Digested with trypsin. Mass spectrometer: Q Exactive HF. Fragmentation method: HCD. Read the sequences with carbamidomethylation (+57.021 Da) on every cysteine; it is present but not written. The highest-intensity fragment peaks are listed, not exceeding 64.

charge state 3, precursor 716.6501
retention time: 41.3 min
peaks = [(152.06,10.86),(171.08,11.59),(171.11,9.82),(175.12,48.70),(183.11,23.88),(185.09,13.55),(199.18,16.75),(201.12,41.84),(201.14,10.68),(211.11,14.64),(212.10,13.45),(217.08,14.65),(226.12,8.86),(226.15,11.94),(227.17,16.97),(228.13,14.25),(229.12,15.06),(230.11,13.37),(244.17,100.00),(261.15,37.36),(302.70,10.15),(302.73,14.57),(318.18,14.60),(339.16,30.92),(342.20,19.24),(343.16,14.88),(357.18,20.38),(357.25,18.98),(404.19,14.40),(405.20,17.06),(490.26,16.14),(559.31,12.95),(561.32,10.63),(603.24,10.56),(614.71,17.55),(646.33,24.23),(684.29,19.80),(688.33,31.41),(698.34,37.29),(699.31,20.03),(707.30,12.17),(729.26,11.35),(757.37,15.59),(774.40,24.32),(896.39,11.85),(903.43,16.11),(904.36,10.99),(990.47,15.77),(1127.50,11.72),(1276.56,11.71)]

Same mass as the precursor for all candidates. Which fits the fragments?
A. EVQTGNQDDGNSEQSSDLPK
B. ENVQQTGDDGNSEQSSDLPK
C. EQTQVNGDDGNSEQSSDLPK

EVQTGNQDDGNSEQSSDLPK, option A. The counts of b and y ions that match are 11 for A, 9 for B and 8 for C.

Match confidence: 99%
Assignments: {"a(2)": 201.12, "b(2)-H2O": 211.11, "int(QT-H2O)": 212.10, "int(SE)": 217.08, "y(2)-H2O": 226.15, "y(4)-NH3++": 228.13, "b(2)": 229.12, "int(QT)": 230.11, "y(2)": 244.17, "b(3)-H2O": 339.16, "b(3)": 357.18, "y(3)": 357.25, "y(5)": 559.31, "y(6)": 646.33, "y(7)-NH3": 757.37, "y(7)": 774.40, "y(17)++": 896.39, "y(8)": 903.43, "y(9)": 990.47, "y(12)": 1276.56}